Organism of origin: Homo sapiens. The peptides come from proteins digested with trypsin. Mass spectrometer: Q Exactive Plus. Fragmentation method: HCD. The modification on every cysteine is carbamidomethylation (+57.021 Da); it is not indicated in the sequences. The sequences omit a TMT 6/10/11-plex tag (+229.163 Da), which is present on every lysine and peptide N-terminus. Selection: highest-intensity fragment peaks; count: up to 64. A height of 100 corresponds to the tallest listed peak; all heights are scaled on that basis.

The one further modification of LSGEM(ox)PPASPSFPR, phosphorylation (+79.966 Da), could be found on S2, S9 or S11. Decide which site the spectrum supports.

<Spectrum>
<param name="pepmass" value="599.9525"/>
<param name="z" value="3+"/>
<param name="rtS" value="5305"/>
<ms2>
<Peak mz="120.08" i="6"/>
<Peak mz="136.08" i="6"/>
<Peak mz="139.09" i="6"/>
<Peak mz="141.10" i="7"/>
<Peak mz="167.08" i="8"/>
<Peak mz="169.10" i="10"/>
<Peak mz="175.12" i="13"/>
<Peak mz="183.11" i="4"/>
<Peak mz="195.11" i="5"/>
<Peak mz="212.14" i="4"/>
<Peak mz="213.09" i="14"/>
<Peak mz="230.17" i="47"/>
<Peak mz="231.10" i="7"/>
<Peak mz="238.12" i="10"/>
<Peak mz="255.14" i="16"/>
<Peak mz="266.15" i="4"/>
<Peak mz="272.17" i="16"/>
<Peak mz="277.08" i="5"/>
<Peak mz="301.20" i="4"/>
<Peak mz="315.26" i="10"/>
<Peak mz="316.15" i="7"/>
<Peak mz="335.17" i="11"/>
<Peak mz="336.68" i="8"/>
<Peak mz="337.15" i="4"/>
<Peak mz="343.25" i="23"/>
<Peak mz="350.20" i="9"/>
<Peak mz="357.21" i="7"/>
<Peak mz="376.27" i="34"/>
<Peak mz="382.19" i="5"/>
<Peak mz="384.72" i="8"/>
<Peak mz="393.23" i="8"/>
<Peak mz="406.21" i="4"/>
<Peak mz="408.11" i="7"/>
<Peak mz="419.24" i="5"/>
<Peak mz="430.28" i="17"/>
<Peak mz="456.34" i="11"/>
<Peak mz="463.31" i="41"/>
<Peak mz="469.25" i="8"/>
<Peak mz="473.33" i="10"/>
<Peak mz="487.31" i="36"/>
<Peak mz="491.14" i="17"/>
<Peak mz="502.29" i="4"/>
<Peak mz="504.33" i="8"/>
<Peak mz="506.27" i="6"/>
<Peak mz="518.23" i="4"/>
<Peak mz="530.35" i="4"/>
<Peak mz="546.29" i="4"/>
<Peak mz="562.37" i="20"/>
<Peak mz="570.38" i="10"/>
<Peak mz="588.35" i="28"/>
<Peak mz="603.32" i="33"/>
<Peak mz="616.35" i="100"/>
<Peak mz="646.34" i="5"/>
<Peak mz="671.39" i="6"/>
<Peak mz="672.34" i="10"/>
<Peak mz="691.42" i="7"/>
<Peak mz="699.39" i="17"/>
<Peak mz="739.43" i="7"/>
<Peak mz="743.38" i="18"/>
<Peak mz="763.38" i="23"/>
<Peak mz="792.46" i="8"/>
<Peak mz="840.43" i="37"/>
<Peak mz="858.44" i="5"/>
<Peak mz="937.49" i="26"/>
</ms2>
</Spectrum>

On the basis of y4 at 506.27 and y5 at 603.32, the site that fits is S9, not S11. Judged by b3 at 487.31, b4 at 616.35 and b5 at 763.38, the fit is to S9 and not to S2. With the modification at S9, the peptide reads LSGEM(ox)PPAS(ph)PSFPR.

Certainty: 99%
Ion assignments:
imm F: 120.08
internal-PA-CO: 141.10
internal-PA: 169.10
y1: 175.12
internal-PP: 195.11
whole tag: 230.17
y2-NH3: 255.14
internal-PPA: 266.15
y2: 272.17
internal-EM(ox): 277.08
a1: 315.26
y6-H3PO4++: 336.68
b1: 343.25
y3: 419.24
b2: 430.28
y9-H3PO4++: 469.25
b3: 487.31
y4: 506.27
y9++: 518.23
a4: 588.35
y5: 603.32
b4: 616.35
y6-H3PO4: 672.34
b5-CH4SO: 699.39
y7-H3PO4: 743.38
b5: 763.38
y8-H3PO4: 840.43
y9-H3PO4: 937.49